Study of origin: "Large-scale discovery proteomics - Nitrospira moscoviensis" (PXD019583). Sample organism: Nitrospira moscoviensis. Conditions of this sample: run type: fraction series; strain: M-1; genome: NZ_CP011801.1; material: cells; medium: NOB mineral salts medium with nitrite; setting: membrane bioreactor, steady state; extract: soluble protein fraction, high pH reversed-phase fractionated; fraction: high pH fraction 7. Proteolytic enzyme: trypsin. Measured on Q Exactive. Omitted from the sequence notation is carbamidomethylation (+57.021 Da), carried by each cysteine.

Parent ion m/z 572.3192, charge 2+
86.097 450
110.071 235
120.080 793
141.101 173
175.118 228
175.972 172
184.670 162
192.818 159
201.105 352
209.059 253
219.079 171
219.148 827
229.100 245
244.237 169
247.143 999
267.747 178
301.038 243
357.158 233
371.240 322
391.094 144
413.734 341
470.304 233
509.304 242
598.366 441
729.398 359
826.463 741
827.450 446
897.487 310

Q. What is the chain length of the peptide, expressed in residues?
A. Its length is 10 residues.

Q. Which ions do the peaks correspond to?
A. imm(F) (120.080) | y1 (175.118) | int. PM-CO (201.105) | a2 (219.148) | int. PM (229.100) | b2 (247.143) | int. PMQ (357.158) | y3 (371.240) | y7++ (413.734) | y4 (470.304) | y5 (598.366) | y6 (729.398) | y7 (826.463) | y8 (897.487)

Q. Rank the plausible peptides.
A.
1. VFAPMQVPVR | 99%

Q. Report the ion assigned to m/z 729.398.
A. That peak, m/z 729.398, is y6: the last 6 residues (MQVPVR), charge 1+.